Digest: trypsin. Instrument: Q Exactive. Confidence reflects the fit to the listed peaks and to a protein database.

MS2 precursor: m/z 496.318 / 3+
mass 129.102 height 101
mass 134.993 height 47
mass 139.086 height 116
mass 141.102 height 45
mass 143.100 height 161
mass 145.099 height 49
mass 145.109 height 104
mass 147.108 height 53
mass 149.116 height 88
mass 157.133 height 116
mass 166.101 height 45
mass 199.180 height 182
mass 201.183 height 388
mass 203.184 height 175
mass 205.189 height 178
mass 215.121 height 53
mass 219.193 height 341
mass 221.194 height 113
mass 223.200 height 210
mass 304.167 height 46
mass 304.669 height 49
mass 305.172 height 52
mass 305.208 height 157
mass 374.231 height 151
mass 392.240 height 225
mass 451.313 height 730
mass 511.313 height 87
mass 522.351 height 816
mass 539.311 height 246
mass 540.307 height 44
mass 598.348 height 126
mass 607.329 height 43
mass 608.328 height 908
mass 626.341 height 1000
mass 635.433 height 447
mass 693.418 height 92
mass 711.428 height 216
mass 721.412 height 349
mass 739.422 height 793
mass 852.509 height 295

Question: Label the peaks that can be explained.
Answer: 451.313 = y1 | 522.351 = y2 | 635.433 = y3 | 392.240 = b1 | 539.311 = b2 | 626.341 = b3 | 739.422 = b4 | 852.509 = b5 | 608.328 = b3-H2O | 721.412 = b4-H2O | 511.313 = a2 | 598.348 = a3 | 711.428 = a4 | 305.208 = whole tag

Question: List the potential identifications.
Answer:
1. (itraq8)-SFSIILAK(itraq8)	near certain

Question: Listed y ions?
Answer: y1, y2 and y3.

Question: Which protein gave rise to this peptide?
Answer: Carnitine O-palmitoyltransferase 2, mitochondrial (A0A192ABE1), residues 366 to 373.

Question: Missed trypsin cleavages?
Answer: No.